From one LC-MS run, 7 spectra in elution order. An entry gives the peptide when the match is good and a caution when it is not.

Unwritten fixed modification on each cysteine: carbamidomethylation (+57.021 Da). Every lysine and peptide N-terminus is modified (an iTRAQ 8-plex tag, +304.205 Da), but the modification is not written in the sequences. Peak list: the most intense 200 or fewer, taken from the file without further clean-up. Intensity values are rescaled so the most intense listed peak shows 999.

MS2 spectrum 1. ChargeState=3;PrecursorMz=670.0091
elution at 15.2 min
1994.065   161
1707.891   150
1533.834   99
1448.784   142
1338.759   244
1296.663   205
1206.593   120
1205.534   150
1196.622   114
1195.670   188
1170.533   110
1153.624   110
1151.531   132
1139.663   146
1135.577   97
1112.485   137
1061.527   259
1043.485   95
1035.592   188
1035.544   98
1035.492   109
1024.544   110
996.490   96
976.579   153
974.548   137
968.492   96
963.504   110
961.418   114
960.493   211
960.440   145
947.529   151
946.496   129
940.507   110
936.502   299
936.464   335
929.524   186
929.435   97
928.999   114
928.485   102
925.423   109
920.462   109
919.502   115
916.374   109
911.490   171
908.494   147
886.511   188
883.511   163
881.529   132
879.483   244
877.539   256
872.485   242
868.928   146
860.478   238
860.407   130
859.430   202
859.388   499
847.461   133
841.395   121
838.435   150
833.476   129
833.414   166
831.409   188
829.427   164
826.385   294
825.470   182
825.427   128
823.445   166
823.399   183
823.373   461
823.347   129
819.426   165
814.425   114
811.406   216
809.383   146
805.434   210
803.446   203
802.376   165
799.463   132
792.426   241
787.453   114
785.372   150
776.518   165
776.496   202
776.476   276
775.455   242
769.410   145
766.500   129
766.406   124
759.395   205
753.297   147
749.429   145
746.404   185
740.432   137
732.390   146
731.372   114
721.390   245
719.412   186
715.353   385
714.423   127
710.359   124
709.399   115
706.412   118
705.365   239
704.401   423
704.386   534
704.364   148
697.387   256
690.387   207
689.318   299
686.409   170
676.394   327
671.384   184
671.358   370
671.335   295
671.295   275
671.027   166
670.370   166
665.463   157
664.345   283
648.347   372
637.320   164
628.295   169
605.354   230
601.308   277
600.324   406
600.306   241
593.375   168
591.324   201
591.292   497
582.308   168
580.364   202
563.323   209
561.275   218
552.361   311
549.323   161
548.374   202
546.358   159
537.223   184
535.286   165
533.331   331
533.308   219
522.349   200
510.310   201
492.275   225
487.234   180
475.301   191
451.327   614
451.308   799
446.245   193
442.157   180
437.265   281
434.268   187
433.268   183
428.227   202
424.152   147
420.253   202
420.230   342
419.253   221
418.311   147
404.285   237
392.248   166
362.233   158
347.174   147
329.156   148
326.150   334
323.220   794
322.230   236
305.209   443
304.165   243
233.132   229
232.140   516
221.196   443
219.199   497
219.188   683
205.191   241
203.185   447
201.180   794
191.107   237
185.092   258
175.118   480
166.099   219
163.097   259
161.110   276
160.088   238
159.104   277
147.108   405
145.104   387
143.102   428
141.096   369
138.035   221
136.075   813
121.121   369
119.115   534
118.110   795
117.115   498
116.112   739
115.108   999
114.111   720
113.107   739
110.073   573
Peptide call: NN[Deamidated]GIVGSTTGSN[Deamidated]YYVR (0.50); N[Deamidated]NGIVGSTTGSN[Deamidated]YYVR (0.10); NN[Deamidated]GIVGSTTGSNYYVR picked at isotope +1 (0.05)
Peak labels under the best match:
  175.118 y1
  600.306 y4
  715.353 y5
  802.376 y6
  859.388 y7
  960.440 y8
  1205.534 y11
  419.253 b1
  591.292 b3
  704.386 b4
  803.446 b5
  860.478 b6
  420.230 y3-NH3
  841.395 y7-H2O
  1043.485 y9-H2O
  676.394 a4
  775.455 a5
  136.075 imm Y
  305.209 intact tag
  113.107 reporter ion
  114.111 reporter ion
  115.108 reporter ion
  116.112 reporter ion
  117.115 reporter ion
  118.110 reporter ion
  119.115 reporter ion
  121.121 reporter ion

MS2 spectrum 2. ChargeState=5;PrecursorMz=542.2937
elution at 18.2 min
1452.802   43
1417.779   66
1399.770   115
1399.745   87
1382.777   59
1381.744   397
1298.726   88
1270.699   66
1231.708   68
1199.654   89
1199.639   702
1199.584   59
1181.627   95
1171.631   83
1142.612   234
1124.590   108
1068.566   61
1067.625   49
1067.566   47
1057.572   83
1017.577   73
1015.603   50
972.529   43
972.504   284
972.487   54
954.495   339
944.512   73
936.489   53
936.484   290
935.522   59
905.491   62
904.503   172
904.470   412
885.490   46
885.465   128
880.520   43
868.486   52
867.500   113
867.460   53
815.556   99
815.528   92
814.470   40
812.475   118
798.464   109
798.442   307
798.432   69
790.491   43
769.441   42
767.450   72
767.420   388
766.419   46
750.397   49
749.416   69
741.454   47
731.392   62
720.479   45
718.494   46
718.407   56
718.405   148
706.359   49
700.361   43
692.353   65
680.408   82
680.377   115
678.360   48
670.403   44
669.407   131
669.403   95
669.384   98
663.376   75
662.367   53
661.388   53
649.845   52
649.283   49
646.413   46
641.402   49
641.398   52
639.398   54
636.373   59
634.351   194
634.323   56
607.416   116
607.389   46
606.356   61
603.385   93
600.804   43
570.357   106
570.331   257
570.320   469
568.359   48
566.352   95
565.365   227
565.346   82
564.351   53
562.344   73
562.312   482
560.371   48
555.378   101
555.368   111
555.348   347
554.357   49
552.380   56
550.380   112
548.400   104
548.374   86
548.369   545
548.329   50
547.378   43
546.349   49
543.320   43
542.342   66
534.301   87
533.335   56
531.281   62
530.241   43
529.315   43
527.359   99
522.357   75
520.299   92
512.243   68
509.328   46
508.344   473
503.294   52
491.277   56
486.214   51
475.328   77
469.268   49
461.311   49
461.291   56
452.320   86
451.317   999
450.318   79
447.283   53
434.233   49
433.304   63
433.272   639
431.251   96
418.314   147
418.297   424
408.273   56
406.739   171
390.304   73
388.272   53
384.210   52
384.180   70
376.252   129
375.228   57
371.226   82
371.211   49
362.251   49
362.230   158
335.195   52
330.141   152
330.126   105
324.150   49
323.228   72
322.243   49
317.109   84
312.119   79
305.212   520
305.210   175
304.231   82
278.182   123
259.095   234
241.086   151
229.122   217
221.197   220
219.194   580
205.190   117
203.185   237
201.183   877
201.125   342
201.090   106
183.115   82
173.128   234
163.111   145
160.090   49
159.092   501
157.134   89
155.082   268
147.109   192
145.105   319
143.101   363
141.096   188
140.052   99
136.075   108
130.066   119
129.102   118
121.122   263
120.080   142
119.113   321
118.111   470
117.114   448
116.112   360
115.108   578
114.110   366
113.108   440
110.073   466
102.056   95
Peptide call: QHVESSLGGVTVEQ[Deamidated]AISN[Deamidated]NK (0.40); QHVESSLGGVTVEQAISN[Deamidated]NK picked at isotope +1 (0.40); QHVESSLGGVTVEQ[Deamidated]AISNN[Deamidated]K (0.15)
Peak labels under the best match:
  451.317 y1
  565.365 y2
  680.377 y3
  767.420 y4
  384.210 y4(2+)
  880.520 y5
  868.486 y14(2+)
  433.272 b1
  570.331 b2
  669.403 b3
  798.442 b4
  885.465 b5
  972.504 b6
  1142.612 b8
  1199.639 b9
  1298.726 b10
  649.845 b10(2+)
  1399.745 b11
  548.329 y2-NH3
  749.416 y4-H2O
  750.397 y4-NH3
  867.460 b5-H2O
  434.233 b5-H2O(2+)
  954.495 b6-H2O
  1067.566 b7-H2O
  1068.566 b7-NH3
  534.301 b7-H2O(2+)
  1124.590 b8-H2O
  1181.627 b9-H2O
  1381.744 b11-H2O
  641.402 a3
  944.512 a6
  1171.631 a9
  1270.699 a10
  317.109 SN[Deamidated]N internal
  102.056 imm E
  110.073 imm H
  305.212 intact tag
  113.108 reporter ion
  114.110 reporter ion
  115.108 reporter ion
  116.112 reporter ion
  117.114 reporter ion
  118.111 reporter ion
  119.113 reporter ion
  121.122 reporter ion
  452.320 y1 M+1
  670.403 b3 M+1

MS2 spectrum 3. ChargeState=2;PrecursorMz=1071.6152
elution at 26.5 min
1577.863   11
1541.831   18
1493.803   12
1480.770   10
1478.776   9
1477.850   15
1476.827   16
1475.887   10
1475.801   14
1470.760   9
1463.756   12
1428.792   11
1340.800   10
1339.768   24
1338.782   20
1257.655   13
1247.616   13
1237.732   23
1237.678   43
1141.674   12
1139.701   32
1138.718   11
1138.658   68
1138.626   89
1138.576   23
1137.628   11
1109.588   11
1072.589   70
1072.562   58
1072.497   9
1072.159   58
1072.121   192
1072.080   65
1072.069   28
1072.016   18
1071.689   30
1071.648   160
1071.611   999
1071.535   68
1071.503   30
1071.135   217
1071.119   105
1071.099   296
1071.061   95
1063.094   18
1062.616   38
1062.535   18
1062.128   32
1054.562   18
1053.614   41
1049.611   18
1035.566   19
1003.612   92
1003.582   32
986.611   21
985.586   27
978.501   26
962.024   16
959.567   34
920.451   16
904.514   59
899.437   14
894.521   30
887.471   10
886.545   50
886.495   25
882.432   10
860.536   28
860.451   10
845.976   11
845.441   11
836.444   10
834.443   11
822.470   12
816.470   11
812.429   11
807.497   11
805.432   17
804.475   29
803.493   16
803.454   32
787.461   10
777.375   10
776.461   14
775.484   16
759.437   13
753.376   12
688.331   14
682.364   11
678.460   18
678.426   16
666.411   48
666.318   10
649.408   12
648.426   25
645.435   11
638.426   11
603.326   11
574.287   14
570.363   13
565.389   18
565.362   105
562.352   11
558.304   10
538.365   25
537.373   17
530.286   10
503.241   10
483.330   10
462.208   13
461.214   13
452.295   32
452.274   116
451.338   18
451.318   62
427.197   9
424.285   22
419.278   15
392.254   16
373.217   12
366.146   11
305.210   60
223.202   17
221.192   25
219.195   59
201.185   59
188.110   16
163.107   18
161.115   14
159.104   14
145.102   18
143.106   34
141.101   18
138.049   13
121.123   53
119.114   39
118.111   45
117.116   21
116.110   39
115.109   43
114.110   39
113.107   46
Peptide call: FITHTVPFSEINK picked at isotope +1 (0.98)
Mods: only the fixed ones; Theoretical neutral mass: 2140.2142 Da; Intensity explained: 22%; Bond coverage: 10 of 12; Residues the ladder does not order: P7-F8, I11-N12
Peak labels:
  451.318 y1
  807.497 y4
  894.521 y5
  1138.626 y7
  1237.732 y8
  1338.782 y9
  1475.801 y10
  452.274 b1
  565.362 b2
  666.411 b3
  803.454 b4
  904.514 b5
  1003.582 b6
  1463.756 b10
  886.495 b5-H2O
  985.586 b6-H2O
  424.285 a1
  537.373 a2
  638.426 a3
  1062.128 parent-H2O(2+)
  1062.616 parent-NH3(2+)
  574.287 PFSEI internal
  688.331 PFSEIN internal
  305.210 intact tag
  113.107 reporter ion
  114.110 reporter ion
  115.109 reporter ion
  116.110 reporter ion
  117.116 reporter ion
  118.111 reporter ion
  119.114 reporter ion

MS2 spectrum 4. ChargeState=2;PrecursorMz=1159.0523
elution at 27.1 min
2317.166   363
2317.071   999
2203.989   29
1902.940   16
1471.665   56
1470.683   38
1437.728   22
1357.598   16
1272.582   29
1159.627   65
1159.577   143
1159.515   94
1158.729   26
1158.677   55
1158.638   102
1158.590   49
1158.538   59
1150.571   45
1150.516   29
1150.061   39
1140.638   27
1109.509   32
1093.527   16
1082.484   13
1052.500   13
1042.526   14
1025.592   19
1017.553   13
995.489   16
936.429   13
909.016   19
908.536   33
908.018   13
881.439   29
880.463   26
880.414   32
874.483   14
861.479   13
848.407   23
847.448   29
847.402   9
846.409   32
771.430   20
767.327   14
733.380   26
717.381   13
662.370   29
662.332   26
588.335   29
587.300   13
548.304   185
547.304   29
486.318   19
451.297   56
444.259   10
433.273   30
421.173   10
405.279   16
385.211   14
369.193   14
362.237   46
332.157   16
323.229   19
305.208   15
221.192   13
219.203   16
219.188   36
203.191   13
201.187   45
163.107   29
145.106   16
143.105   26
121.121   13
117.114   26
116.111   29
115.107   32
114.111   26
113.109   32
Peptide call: GAN[Deamidated]NANPTYGGDYEWNRL (0.98)
Mods: deamidation on N3; Theoretical neutral mass: 2316.0714 Da; Intensity explained: 21%; Bond coverage: 12 of 17; Residues the ladder does not order: P7-T8, G11-D12, W15-L18
Peak labels:
  588.335 y4
  717.381 y5
  880.414 y6
  1052.500 y8
  1109.509 y9
  1272.582 y10
  1470.683 y12
  362.237 b1
  433.273 b2
  548.304 b3
  662.332 b4
  733.380 b5
  405.279 a2
  1150.061 parent-H2O(2+)
  1150.516 parent-NH3(2+)
  113.109 reporter ion
  114.111 reporter ion
  115.107 reporter ion
  116.111 reporter ion
  117.114 reporter ion
  121.121 reporter ion
  1150.571 parent-H2O(2+) M+1

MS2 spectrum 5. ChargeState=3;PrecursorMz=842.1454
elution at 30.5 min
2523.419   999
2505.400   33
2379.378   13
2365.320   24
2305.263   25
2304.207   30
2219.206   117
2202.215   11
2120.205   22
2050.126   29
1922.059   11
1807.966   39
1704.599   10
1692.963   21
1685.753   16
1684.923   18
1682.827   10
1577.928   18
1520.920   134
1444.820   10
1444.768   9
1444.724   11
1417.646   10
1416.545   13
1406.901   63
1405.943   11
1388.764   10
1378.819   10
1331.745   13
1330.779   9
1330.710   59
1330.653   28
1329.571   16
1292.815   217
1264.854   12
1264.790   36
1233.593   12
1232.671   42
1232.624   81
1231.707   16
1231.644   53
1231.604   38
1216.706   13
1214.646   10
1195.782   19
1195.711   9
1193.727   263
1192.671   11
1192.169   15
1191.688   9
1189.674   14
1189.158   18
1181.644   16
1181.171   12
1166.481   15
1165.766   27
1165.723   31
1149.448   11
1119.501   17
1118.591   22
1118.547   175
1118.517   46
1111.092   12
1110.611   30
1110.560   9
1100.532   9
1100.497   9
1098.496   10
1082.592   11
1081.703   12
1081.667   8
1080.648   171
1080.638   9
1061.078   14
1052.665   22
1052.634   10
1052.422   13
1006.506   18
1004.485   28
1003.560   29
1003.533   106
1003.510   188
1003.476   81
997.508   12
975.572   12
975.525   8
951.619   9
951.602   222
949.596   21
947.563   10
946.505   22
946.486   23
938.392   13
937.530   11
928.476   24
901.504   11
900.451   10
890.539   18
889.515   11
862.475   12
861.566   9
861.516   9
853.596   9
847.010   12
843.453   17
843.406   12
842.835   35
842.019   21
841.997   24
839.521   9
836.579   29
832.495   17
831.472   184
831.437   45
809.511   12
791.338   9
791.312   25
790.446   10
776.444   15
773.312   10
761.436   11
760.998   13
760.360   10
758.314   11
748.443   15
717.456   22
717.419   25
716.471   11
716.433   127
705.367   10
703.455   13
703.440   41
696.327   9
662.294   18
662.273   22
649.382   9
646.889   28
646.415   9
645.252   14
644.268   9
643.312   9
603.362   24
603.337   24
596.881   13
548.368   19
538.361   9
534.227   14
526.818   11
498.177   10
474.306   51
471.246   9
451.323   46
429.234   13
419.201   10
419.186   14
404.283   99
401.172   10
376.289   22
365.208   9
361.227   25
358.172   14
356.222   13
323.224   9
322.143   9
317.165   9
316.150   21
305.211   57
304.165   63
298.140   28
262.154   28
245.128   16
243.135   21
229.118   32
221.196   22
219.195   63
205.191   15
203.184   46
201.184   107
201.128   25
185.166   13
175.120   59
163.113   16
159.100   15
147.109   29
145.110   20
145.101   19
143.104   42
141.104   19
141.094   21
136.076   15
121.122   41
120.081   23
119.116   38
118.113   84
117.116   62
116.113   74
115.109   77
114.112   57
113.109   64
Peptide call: VKDELIVDGN[Deamidated]DIELVSR picked at isotope +1 (0.90)
Mods: deamidation on N10; Theoretical neutral mass: 2522.4053 Da; Intensity explained: 51%; Bond coverage: 15 of 16; Residues the ladder does not order: I6-V7
Peak labels:
  175.120 y1
  262.154 y2
  361.227 y3
  474.306 y4
  603.337 y5
  716.433 y6
  831.472 y7
  946.486 y8
  1003.510 y9
  1118.547 y10
  1330.710 y12
  404.283 b1
  836.579 b2
  951.602 b3
  1080.648 b4
  1193.727 b5
  703.440 b7(2+)
  1520.920 b8
  1577.928 b9
  1692.963 b10
  1807.966 b11
  2050.126 b13
  245.128 y2-NH3
  928.476 y8-H2O
  1100.532 y10-H2O
  376.289 a1
  1052.665 a4
  2523.419 parent
  356.222 ELI internal
  429.234 ELVS internal
  471.246 DELI internal
  113.109 reporter ion
  114.112 reporter ion
  115.109 reporter ion
  116.113 reporter ion
  117.116 reporter ion
  118.113 reporter ion
  119.116 reporter ion
  121.122 reporter ion

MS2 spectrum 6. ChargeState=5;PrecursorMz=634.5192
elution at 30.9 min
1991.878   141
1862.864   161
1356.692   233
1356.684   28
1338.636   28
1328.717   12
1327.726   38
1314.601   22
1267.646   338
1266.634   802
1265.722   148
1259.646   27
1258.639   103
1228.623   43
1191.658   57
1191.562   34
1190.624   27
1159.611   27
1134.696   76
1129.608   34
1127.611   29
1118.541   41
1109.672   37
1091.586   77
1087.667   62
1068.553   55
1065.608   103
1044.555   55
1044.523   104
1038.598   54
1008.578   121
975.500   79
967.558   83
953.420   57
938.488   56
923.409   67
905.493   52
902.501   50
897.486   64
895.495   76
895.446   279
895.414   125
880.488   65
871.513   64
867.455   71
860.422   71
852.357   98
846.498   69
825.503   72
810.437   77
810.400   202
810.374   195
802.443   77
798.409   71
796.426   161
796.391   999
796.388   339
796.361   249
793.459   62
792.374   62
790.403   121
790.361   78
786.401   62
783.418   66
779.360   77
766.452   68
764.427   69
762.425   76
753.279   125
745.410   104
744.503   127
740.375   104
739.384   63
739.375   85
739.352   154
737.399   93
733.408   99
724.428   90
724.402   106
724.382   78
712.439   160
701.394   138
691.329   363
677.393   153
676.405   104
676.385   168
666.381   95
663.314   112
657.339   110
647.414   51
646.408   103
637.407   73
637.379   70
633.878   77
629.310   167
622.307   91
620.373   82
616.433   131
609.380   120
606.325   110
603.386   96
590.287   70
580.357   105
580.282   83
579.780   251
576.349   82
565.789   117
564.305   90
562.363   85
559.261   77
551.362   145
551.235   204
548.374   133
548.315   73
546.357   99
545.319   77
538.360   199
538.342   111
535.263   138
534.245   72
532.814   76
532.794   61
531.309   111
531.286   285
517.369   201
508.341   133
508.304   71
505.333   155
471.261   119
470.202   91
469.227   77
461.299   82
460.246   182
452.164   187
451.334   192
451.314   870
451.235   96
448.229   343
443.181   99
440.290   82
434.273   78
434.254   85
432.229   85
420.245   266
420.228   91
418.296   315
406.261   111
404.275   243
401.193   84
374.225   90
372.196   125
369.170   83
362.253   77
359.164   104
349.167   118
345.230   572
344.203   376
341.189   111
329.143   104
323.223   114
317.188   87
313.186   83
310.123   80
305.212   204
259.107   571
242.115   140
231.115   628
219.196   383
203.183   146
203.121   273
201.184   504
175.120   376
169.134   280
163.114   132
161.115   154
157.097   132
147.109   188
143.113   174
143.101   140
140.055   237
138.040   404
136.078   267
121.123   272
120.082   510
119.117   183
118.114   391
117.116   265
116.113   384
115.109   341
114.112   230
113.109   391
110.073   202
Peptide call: N[Deamidated]N[Deamidated]AGFPHNVVFDEDEIPSGVDASK (0.99)
Mods: deamidation on N1 and deamidation on N2; Theoretical neutral mass: 3167.5509 Da; Intensity explained: 20%; Bond coverage: 16 of 23; Residues the ladder does not order: A3-G4, P6-H7, F11-D14, P17-S18, G19-V20
Peak labels:
  451.314 y1
  538.342 y2
  609.380 y3
  724.402 y4
  880.488 y6
  532.794 y8(2+)
  420.245 b1
  535.263 b2
  663.314 b4
  810.400 b5
  1044.523 b7
  579.780 b8(2+)
  629.310 b9(2+)
  1356.692 b10
  1862.864 b14
  1991.878 b15
  792.374 b5-H2O
  923.409 b14-NH3(2+)
  110.073 imm H
  305.212 intact tag
  113.109 reporter ion
  114.112 reporter ion
  115.109 reporter ion
  116.113 reporter ion
  117.116 reporter ion
  118.114 reporter ion
  119.117 reporter ion
  580.282 b8(2+) M+1

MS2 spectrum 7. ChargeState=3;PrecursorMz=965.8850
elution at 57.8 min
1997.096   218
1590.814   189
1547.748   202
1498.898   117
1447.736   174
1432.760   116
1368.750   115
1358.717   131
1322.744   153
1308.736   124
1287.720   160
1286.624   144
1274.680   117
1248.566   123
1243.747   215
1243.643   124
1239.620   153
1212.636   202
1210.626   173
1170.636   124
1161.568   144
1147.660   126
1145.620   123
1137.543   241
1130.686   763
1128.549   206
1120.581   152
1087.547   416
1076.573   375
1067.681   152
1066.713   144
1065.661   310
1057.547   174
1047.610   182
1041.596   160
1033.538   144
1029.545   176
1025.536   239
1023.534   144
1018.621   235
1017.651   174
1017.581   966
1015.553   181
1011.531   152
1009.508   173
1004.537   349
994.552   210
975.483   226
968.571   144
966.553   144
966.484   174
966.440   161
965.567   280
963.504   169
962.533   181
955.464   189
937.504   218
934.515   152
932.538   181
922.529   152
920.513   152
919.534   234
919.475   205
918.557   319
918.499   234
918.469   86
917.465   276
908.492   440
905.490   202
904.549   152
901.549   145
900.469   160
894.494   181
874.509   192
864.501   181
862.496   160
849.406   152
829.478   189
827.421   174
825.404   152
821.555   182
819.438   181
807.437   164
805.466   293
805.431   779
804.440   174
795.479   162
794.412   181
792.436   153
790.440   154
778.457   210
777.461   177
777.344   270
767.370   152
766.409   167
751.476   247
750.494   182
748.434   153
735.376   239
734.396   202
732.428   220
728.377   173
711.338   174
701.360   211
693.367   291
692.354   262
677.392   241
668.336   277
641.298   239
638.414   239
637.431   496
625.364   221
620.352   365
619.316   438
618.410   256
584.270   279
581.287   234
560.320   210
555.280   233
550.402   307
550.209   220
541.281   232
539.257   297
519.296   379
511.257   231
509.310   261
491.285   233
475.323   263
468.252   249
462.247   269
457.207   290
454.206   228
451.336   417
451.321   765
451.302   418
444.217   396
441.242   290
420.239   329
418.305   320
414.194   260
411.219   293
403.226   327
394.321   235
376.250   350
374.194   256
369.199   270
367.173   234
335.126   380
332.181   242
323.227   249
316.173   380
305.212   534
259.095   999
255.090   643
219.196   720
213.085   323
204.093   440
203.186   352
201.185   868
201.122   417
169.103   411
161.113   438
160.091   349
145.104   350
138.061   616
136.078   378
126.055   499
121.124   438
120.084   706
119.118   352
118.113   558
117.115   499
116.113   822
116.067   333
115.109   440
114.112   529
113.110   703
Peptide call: ASN[Deamidated]NLLVILEETGGNPFAISVK (0.35); ASNN[Deamidated]LLVILEETGGNPFAISVK (0.35)
Localization is not certain.
Peak labels under the best match:
  451.321 y1
  637.431 y3
  750.494 y4
  821.555 y5
  1065.661 y7
  376.250 b1
  692.354 b4
  805.431 b5
  1017.581 b7
  1130.686 b8
  1243.747 b9
  305.212 intact tag
  113.110 reporter ion
  114.112 reporter ion
  115.109 reporter ion
  116.113 reporter ion
  117.115 reporter ion
  118.113 reporter ion
  119.118 reporter ion

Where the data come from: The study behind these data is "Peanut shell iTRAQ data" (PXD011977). This one is from Arachis hypogaea. Experimental condition: run type: fraction series; material: shell; extract: high-pH reversed-phase peptide fraction; itraq channels: mixed treatment conditions. Digestion protease: trypsin. Tandem mass spectra were obtained on TripleTOF 5600.